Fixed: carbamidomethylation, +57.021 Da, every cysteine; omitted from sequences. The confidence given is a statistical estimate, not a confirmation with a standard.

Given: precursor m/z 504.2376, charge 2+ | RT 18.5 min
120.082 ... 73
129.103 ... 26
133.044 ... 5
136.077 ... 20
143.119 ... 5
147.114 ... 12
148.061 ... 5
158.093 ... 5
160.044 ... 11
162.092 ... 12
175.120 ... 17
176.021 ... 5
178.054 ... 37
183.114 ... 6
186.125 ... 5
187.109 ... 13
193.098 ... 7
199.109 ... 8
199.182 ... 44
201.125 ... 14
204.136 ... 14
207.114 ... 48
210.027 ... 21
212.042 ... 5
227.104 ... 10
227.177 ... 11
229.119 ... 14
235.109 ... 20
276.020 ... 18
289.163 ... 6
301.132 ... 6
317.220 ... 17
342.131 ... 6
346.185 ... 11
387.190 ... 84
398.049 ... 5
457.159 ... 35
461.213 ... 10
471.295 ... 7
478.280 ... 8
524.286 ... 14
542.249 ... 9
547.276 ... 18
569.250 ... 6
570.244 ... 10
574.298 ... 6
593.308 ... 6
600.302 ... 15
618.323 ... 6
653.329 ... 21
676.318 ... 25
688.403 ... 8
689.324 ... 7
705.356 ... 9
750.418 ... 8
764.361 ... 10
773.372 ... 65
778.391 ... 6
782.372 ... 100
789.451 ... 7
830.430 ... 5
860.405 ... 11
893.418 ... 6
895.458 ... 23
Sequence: FSPEDDIGK, probability 0.99
Modified residues: none; Precursor mass error: -0.1 ppm; Bond coverage: 7 of 8; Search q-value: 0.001; Species: Kuenenia stuttgartiensis; Precursor neutral mass: 1006.461 Da; Peptide ends: one end was not made by the enzyme; Residues whose order the peaks leave open: none
Explained peaks:
120.082 ... 73 [Imm-F]
129.103 ... 26 [y1-H2O]
133.044 ... 5 [n/a]
136.077 ... 20 [n/a]
143.119 ... 5 [n/a]
147.114 ... 12 [y1]
148.061 ... 5 [n/a]
158.093 ... 5 [n/a]
160.044 ... 11 [n/a]
162.092 ... 12 [n/a]
175.120 ... 17 [n/a]
176.021 ... 5 [n/a]
178.054 ... 37 [n/a]
183.114 ... 6 [n/a]
186.125 ... 5 [y2-H2O]
187.109 ... 13 [y2-NH3]
193.098 ... 7 [n/a]
199.109 ... 8 [n/a]
199.182 ... 44 [n/a]
201.125 ... 14 [n/a]
204.136 ... 14 [y2]
207.114 ... 48 [a2]
210.027 ... 21 [n/a]
212.042 ... 5 [n/a]
227.104 ... 10 [n/a]
227.177 ... 11 [n/a]
229.119 ... 14 [n/a]
235.109 ... 20 [b2]
276.020 ... 18 [n/a]
289.163 ... 6 [n/a]
301.132 ... 6 [n/a]
317.220 ... 17 [y3]
342.131 ... 6 [int PED]
346.185 ... 11 [n/a]
387.190 ... 84 [y7 2+]
398.049 ... 5 [n/a]
457.159 ... 35 [int PEDD]
461.213 ... 10 [n/a]
471.295 ... 7 [n/a]
478.280 ... 8 [n/a]
524.286 ... 14 [n/a]
542.249 ... 9 [n/a]
547.276 ... 18 [y5]
569.250 ... 6 [n/a]
570.244 ... 10 [int PEDDI]
574.298 ... 6 [n/a]
593.308 ... 6 [n/a]
600.302 ... 15 [n/a]
618.323 ... 6 [n/a]
653.329 ... 21 [n/a]
676.318 ... 25 [y6]
688.403 ... 8 [n/a]
689.324 ... 7 [n/a]
705.356 ... 9 [n/a]
750.418 ... 8 [n/a]
764.361 ... 10 [n/a]
773.372 ... 65 [y7]
778.391 ... 6 [n/a]
782.372 ... 100 [n/a]
789.451 ... 7 [n/a]
830.430 ... 5 [n/a]
860.405 ... 11 [y8]
893.418 ... 6 [n/a]
895.458 ... 23 [n/a]

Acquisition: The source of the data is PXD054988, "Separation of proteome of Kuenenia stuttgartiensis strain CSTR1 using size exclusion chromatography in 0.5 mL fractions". Species sampled: Candidatus Kuenenia stuttgartensis. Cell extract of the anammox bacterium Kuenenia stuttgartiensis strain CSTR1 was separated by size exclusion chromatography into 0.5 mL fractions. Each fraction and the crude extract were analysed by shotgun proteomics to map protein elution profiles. Enzyme used for proteolysis: trypsin. Run on Orbitrap Fusion, fragmented with HCD.